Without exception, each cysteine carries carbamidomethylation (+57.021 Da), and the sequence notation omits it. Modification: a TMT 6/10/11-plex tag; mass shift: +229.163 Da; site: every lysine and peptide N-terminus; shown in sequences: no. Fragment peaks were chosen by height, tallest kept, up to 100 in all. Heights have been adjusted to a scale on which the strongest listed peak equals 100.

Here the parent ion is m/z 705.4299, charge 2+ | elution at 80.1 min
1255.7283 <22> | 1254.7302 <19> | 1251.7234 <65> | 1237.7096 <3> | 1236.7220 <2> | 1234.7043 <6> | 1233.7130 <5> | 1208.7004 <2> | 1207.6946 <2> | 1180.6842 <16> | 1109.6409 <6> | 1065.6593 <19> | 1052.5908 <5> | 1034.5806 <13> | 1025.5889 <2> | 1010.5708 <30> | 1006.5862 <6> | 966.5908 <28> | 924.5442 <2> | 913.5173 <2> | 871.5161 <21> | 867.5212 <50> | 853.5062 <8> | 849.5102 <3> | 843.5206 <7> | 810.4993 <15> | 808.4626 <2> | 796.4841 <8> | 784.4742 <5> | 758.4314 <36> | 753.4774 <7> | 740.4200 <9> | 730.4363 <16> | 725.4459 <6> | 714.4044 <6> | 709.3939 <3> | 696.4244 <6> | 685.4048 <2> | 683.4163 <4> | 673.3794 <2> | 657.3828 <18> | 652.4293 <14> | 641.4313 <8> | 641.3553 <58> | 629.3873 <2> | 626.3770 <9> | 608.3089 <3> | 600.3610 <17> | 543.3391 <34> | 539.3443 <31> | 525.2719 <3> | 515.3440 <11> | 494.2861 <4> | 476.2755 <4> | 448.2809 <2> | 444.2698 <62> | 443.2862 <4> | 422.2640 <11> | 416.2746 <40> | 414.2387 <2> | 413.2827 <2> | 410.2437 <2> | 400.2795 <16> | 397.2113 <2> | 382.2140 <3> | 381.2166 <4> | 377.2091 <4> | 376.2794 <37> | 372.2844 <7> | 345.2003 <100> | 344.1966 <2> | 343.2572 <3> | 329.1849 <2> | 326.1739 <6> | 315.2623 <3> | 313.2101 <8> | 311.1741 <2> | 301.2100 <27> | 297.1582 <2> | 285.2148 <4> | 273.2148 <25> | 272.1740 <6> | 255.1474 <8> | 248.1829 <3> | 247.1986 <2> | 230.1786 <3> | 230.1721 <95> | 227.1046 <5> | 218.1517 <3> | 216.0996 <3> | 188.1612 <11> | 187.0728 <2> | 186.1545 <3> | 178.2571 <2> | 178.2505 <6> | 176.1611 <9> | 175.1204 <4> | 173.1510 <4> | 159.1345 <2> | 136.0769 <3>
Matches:
#1 DVVGGTLYK, confident, 99%
PTMs: only the fixed ones
Chemical formula: C59[13C]8H110N12[15N]2O18
Calculated mass: 1408.8332 Da
Error: +8.6 ppm
Cleavages seen: 8 of 8
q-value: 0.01
Protein match: 4Fe-4S ferredoxin iron-sulfur binding domain protein (Dhaf_4270, B8FUK5)
Residues: 189-197
Residues the ladder does not order: none
Annotated peaks: 136.0769 imm Y, 216.0996 internal-GGT, 230.1721 whole tag, 329.1849 internal-GGTL, 345.2003 b1, 376.2794 y1, 416.2746 a2, 444.2698 b2, 515.3440 a3, 539.3443 y2, 543.3391 b3, 600.3610 b4, 629.3873 a5, 652.4293 y3, 657.3828 b5, 696.4244 prec-H2O²⁺, 730.4363 a6, 740.4200 b6-H2O, 753.4774 y4, 758.4314 b6, 810.4993 y5, 843.5206 a7, 849.5102 y6-H2O, 853.5062 b7-H2O, 867.5212 y6, 871.5161 b7, 966.5908 y7, 1006.5862 a8, 1034.5806 b8, 1065.6593 y8

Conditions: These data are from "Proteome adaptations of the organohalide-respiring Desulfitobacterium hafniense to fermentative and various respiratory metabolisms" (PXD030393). The sample under study is from Desulfitobacterium hafniense DCB-2. Protease for the digest: trypsin. Measured on Orbitrap Fusion Lumos (HCD).